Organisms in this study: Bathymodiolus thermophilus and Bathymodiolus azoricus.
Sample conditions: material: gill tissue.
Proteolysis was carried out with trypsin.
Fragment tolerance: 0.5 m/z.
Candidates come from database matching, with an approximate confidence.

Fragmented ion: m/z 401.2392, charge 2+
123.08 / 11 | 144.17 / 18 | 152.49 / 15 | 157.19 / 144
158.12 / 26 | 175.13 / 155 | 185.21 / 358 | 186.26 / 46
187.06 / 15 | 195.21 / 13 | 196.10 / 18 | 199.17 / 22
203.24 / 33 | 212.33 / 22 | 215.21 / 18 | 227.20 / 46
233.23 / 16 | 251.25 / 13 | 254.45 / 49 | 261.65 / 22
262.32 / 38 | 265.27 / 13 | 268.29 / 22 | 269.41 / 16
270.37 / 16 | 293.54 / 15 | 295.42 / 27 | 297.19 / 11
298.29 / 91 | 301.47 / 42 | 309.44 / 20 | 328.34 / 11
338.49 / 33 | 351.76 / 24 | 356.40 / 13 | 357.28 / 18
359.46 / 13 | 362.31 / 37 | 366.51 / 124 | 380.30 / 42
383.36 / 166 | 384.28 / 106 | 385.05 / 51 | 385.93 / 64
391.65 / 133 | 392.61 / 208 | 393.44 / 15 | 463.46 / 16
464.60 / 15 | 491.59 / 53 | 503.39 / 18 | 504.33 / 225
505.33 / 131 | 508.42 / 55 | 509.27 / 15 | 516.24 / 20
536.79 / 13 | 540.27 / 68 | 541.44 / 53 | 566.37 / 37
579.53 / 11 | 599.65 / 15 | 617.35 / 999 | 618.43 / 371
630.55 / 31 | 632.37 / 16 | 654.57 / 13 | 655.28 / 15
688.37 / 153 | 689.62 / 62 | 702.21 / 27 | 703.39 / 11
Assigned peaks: y5 = 617.35, y5 M+1 = 618.43, b2 = 185.21, y4 = 504.33, prec-H2O²⁺ = 392.61, a4 = 383.36, y6 = 688.37, a2 = 157.19, b3 = 298.29, b5 = 540.27, y2 = 262.32
Match: IALIEDK
ID confidence: probable
Mods: none
Calculated mass: 800.4644 Da
Bonds covered: 4 of 6
Neutral mass: 800.464 Da
Residues the ladder does not order: I4-E5, D6-K7